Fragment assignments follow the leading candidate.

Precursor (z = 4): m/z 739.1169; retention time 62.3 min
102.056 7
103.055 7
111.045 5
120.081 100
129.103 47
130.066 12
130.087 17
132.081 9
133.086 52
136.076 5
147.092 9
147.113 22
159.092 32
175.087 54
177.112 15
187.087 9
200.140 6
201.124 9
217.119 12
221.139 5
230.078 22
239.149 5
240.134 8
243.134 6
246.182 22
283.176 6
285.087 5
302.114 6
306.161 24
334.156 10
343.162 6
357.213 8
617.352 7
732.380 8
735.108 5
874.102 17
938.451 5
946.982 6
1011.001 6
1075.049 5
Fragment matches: 102.06 -> immonium E | 120.08 -> immonium F | 129.10 -> y1-H2O | 130.09 -> y1-NH3 | 147.11 -> y1 | 159.09 -> immonium W | 230.08 -> internal DN | 243.13 -> internal LE | 246.18 -> y2 | 302.11 -> internal WD | 306.16 -> a2 | 334.16 -> b2 | 343.16 -> internal DNL | 357.21 -> y3-H2O | 617.35 -> y5 | 732.38 -> y6 | 874.10 -> y22+++ | 938.45 -> b15++ | 1011.00 -> y17++ | 1075.05 -> y18++
Likeliest peptide: FWDNLEKETEGLRQEMSKDLEEVK - strong
Mods: none; Molecular formula: C128H201N33O45S; Precursor error: +7.1 ppm; Intensity explained: 61%; Source protein: Apolipoprotein A-I (APOA1, P02647); Species: Homo sapiens; Observed mass: 2952.438 Da

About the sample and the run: Sample source (organism): Homo sapiens. Sample conditions: material: plasma; extract: strong anion exchange eluate, 1.6 M NaCl, chondroitinase ABC; method: Q Exactive, HCD. Fragmentation technique: HCD.